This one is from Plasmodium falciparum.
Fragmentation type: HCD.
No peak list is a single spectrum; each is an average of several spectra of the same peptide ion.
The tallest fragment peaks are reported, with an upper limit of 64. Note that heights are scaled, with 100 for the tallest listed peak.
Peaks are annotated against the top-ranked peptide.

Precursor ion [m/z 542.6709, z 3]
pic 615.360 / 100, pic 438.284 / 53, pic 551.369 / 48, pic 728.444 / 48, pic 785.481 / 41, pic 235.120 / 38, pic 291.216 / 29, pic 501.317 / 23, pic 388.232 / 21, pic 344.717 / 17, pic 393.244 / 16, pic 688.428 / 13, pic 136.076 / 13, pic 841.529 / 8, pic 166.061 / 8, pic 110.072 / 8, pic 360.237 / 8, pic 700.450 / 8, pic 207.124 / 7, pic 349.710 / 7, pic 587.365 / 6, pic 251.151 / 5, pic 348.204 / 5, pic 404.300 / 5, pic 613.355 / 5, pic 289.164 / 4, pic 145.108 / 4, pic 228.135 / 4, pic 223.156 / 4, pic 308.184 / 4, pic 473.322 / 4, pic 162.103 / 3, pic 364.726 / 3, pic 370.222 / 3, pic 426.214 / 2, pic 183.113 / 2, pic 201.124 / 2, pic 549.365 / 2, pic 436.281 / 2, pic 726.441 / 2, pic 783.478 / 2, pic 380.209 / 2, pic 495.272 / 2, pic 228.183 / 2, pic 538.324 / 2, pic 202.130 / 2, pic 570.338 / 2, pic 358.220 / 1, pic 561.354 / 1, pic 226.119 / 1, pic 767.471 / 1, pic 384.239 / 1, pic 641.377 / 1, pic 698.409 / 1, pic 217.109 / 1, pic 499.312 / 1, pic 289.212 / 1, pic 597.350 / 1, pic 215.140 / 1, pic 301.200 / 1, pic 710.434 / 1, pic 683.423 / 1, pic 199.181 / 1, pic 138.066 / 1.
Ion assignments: y1 (291.22); y2 (438.28); y3 (551.37); y4 (688.43); y4++ (344.72); y5 (785.48); y5++ (393.24); b1 (202.13); b2 (289.16); b3 (388.23); b4 (501.32); b5 (615.36); b6 (728.44); b7 (841.53); b9++ (538.32); b3-H2O (370.22); b5-H2O (597.35); b6-H2O (710.43); a3 (360.24); a4 (473.32); a5 (587.37); a6 (700.45); PH-CO internal (207.12); HL-CO internal (223.16); LN internal (228.14); PH internal (235.12); HL internal (251.15); IPH internal (348.20); PHLF internal (495.27); imm(H) (110.07); tag ion (145.11)
Best match: [iTRAQ4plex]-GSVLNLIPHLFK[iTRAQ4plex] (prob. 99%)
PTMs: an iTRAQ 4-plex tag on the N-terminus and an iTRAQ 4-plex tag on K12
Calculated monoisotopic mass: 1624.9908 Da
Explained intensity: 86%